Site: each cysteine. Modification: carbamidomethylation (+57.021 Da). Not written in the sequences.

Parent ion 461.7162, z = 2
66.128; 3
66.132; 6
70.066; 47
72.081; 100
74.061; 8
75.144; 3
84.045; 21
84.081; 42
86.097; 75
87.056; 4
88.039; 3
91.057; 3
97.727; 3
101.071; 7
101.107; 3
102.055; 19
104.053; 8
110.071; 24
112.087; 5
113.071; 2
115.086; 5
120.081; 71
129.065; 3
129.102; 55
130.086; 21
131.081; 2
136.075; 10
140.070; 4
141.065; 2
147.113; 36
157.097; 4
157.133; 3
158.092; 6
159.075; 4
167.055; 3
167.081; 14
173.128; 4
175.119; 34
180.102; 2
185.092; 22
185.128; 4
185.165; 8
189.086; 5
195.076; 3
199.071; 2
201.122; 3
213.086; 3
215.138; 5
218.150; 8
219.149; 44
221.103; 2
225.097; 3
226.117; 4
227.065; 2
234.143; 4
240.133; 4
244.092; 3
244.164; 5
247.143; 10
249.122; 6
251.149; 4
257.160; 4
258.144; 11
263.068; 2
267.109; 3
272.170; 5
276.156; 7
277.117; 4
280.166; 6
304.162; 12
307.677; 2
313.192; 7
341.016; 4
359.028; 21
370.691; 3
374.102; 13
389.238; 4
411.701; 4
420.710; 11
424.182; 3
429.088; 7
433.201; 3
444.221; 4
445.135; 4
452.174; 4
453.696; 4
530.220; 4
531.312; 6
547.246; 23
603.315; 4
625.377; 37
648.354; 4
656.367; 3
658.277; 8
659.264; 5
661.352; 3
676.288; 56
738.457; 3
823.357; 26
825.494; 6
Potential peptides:
  VFENEER (secure)
PTMs: none | Molecular formula: C39H59N11O15 | Calculated mass: 921.4192 Da | Precursor error: -1.5 ppm | Share of listed intensity explained: 39% | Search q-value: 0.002 | Source protein: Gamma-soluble NSF attachment protein (Napg, Q9CWZ7) | Protein positions: 143-149 | Organism: Mus musculus | Observed mass: 921.418 Da | Cleavage: one end was not made by the enzyme | Order not fixed by the main ion series: none
Peak annotations: 72.081: V immonium | 84.045: E-H2O immonium | 87.056: N immonium | 102.055: E immonium | 112.087: R-NH3 immonium | 120.081: F immonium | 158.092: y1-NH3 | 175.119: y1 | 219.149: a2 | 247.143: b2 | 304.162: y2 | 433.201: y3 | 530.220: y4-NH3 | 547.246: y4 | 658.277: y5-H2O | 659.264: y5-NH3 | 676.288: y5 | 823.357: y6

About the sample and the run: Organism of origin: Mus musculus. The study asks how loss of the adaptor protein GRB2 in microglia affects brain development and cerebrospinal fluid homeostasis. Whole brains from control (Grb2 fl/fl) mice and hydrocephalic mice with microglia-specific Grb2 deletion (Cx3cr1-Cre Grb2 fl/fl) were compared by label-free proteomics. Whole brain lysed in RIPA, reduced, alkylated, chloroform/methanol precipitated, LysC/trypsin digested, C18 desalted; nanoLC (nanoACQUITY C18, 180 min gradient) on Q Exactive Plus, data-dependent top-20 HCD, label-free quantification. The sample: material: whole brain; genotype: wild type (Grb2 fl/fl control). Digested with trypsin. Fragmentation by HCD; spectra measured on Q Exactive Plus.